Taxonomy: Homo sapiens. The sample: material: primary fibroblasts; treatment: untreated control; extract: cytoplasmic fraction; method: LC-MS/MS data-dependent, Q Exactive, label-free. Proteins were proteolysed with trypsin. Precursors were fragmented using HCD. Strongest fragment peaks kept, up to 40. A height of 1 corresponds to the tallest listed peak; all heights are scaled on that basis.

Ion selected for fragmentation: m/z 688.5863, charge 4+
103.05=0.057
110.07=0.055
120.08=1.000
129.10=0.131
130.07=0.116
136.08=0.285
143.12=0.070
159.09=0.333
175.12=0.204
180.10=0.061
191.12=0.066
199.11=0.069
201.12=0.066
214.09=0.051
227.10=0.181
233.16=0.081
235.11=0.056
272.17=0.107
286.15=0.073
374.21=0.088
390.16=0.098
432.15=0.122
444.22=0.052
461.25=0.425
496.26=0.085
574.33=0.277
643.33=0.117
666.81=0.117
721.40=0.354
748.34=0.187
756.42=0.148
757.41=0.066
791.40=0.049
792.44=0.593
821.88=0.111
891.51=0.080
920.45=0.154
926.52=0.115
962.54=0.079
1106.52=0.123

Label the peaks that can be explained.
175.12: y1 +R, 374.21: y3 +AQ, 461.25: y4 +S, 574.33: y5 +L, 721.40: y6 +F, 792.44: y7 +A, 891.51: y8 +V, 962.54: y9 +A, 791.40: b6, 920.45: b7 +E, 1106.52: b8 +W, 666.81: b10^2 +PE, 748.34: b11^2 +Y, 821.88: b12^2 +F, 286.15: y2-NH3, 444.22: y4-NH3, 199.11: int(PE-CO), 201.12: int(LS), 227.10: int(PE), 390.16: int(PEY), 120.08: Imm-F, 136.08: Imm-Y, 159.09: Imm-W

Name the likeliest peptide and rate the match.
KRDDYLEWPEYFM[Oxidation]AVAFLSAQR
Probability: 0.99
Competing matches: none